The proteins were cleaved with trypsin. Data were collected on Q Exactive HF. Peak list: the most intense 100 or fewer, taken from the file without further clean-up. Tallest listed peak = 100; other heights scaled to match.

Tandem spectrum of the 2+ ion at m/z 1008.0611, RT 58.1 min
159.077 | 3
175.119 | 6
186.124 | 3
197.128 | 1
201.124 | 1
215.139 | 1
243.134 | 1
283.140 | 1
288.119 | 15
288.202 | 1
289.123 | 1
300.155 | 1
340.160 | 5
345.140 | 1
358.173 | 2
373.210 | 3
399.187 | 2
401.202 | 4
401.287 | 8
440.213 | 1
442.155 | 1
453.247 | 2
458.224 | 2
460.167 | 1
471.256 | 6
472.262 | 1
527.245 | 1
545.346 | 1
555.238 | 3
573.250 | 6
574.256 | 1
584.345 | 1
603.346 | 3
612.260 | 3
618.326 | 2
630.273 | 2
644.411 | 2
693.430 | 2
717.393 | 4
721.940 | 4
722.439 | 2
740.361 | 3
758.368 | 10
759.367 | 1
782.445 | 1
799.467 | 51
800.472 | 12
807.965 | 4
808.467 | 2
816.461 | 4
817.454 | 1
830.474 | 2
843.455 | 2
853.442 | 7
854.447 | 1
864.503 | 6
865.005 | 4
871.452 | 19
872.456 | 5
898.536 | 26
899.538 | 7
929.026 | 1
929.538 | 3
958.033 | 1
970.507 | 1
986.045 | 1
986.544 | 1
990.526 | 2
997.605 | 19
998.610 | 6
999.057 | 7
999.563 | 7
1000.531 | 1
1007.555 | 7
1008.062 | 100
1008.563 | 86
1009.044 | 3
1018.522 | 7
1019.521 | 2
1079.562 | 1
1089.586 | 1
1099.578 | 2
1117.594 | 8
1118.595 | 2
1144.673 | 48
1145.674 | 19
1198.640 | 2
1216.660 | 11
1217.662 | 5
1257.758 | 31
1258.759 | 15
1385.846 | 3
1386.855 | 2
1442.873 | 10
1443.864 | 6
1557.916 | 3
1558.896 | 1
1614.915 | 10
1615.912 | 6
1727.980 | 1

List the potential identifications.
  TGEIGDGKIFVLPVSDVIR - near certain

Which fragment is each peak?
- b_2, 159.077
- y_1, 175.119
- internal-GK, 186.124
- internal-PV, 197.128
- internal-EI-CO, 215.139
- internal-EI, 243.134
- b_3, 288.119
- y_2, 288.202
- b_3 13C, 289.123
- internal-GEI, 300.155
- internal-GDGK, 358.173
- a_4, 373.210
- internal-PVSD, 399.187
- b_4, 401.202
- b_5-H2O, 440.213
- b_5, 458.224
- b_6-H2O, 555.238
- b_6, 573.250
- b_6 13C, 574.256
- b_7-H2O, 612.260
- b_7, 630.273
- y_12^2, 693.430
- y_13^2, 721.940
- y_13^2 13C, 722.439
- b_8-H2O, 740.361
- b_8, 758.368
- b_8 13C, 759.367
- y_15^2, 807.965
- y_15^2 13C, 808.467
- a_9, 843.455
- b_9-H2O, 853.442
- b_9-H2O 13C, 854.447
- y_16^2, 864.503
- y_16^2 13C, 865.005
- b_9, 871.452
- b_9 13C, 872.456
- y_8, 898.536
- y_8 13C, 899.538
- y_17^2, 929.026
- a_10, 990.526
- y_9, 997.605
- y_9 13C, 998.610
- precursor-H2O^2, 999.057
- precursor-H2O^2 13C, 999.563
- precursor^2, 1008.062
- precursor^2 13C, 1008.563
- b_10, 1018.522
- b_10 13C, 1019.521
- b_11-H2O, 1099.578
- b_11, 1117.594
- b_11 13C, 1118.595
- y_10, 1144.673
- y_10 13C, 1145.674
- y_11, 1257.758
- y_11 13C, 1258.759
- y_12, 1385.846
- y_12 13C, 1386.855
- y_13, 1442.873
- y_13 13C, 1443.864
- y_15, 1614.915
- y_15 13C, 1615.912

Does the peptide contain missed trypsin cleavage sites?
The enzyme failed to cut after K8, giving a count of 1.

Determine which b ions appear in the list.
b2, b3, b4, b5, b6, b7, b8, b9, b10 and b11.

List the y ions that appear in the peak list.
y1, y2, y8, y9, y10, y11, y12, y13, y15, y16 and y17.

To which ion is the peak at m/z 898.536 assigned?
The ion y_8 accounts for m/z 898.536: the last 8 residues (LPVSDVIR), charge 1+.